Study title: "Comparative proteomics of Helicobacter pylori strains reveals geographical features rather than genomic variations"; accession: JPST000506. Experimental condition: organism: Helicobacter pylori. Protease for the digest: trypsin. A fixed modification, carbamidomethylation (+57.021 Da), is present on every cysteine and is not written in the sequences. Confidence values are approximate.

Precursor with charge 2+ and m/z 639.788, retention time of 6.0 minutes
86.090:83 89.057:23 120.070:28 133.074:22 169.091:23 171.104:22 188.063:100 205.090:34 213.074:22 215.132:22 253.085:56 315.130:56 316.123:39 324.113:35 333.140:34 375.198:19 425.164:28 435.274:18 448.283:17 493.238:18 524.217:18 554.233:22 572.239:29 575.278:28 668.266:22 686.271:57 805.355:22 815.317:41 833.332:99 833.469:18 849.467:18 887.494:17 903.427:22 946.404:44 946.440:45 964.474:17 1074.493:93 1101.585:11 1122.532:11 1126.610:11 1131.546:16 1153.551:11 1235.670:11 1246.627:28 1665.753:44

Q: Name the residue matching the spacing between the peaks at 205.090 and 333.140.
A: They sit 128.050 apart, and that matches glutamine (Q) (residue mass 128.059).

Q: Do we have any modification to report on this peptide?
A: No.

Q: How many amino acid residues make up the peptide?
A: 10 residues long.

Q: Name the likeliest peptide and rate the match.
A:
1. DHATFNFLQW: very high

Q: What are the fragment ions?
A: 205.090 = y1+; 253.085 = b2+; 316.123 = y2-NH3+; 324.113 = b3+; 333.140 = y2+; 375.198 = NFL internal; 425.164 = b4+; 554.233 = b5-H2O+; 572.239 = b5+; 575.278 = y4-H2O+; 668.266 = b6-H2O+; 686.271 = b6+; 815.317 = b7-H2O+; 833.332 = b7+; 946.440 = b8+; 1074.493 = b9+

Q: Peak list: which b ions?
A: b2, b3, b4, b5, b6, b7, b8 and b9.